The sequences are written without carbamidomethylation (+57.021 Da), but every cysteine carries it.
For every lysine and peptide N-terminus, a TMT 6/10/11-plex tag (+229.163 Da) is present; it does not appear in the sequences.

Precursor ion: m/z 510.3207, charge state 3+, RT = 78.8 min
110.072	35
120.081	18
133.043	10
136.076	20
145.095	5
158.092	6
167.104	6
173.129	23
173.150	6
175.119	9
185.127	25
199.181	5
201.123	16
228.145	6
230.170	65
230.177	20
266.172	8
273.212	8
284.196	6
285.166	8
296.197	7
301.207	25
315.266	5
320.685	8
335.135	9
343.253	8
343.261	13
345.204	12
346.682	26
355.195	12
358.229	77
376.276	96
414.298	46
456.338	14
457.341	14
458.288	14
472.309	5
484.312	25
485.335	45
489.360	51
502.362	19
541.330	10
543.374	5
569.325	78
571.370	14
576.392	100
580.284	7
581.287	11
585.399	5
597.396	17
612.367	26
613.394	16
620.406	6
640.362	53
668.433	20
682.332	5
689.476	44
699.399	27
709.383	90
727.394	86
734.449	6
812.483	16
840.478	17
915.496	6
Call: AGPNASIISLK, probability 0.99
Formula: C63[13C]8H123N15[15N]2O19 | Bonds covered: 9 of 10 | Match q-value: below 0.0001 | From protein: RNA cytidine acetyltransferase (NAT10, Q9H0A0) | Order not fixed by the main ion series: P3-N4
Peak identities: y1 (376.276), y2 (489.360), y3 (576.392), y4 (689.476), b1 (301.207), b2 (358.229), b4 (569.325), b5 (640.362), b6 (727.394), b7 (840.478), y7-NH3(2+) (472.309), b6-H2O (709.383), a1 (273.212), a4 (541.330), a5 (612.367), a6 (699.399), a7 (812.483), int. SI-CO (173.129), int. SI (201.123), tag ion (230.170)

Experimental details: This one is from Homo sapiens. The sample: run type: fraction series; material: cells; fraction: 7. The sample was digested using trypsin. Mass spectrometer Q Exactive HF, fragmentation HCD.